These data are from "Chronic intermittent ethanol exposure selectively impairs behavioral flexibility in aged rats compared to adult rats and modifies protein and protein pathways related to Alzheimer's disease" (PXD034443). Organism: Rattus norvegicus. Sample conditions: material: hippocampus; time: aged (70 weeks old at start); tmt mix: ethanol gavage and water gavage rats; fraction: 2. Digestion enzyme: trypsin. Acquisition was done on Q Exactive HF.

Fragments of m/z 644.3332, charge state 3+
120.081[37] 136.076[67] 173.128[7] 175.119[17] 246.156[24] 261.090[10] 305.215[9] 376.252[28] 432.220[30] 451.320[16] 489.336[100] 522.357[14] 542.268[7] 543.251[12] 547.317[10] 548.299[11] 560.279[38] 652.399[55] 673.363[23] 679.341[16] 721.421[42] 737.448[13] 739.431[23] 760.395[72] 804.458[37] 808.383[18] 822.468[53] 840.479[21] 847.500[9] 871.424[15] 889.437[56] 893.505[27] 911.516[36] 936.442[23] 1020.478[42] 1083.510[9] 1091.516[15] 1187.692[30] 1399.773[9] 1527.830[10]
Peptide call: [TMTpro]-ALYSTAMESIQGEAR (prob. 0.99)
Modified residues: a TMTpro tag on the N-terminus | Elemental formula: C76[13C]7H136N20[15N]2O28S | Monoisotopic mass: 1929.9791 Da | Intensity explained: 75% | Backbone bonds with an ion: 13 of 14 | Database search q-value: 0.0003 | Precursor neutral mass: 1929.978 Da
Fragment assignments:
mz,ion
136.076,Y immonium
175.119,y_1
246.156,y_2
261.090,internal ME
305.215,intact tag
376.252,b_1
432.220,y_4
489.336,b_2
542.268,y_5-H2O
543.251,y_5-NH3
560.279,y_5
652.399,b_3
673.363,y_6
721.421,b_4-H2O
739.431,b_4
760.395,y_7
822.468,b_5-H2O
840.479,b_5
871.424,y_8-H2O
889.437,y_8
893.505,b_6-H2O
911.516,b_6
1020.478,y_9
1091.516,y_10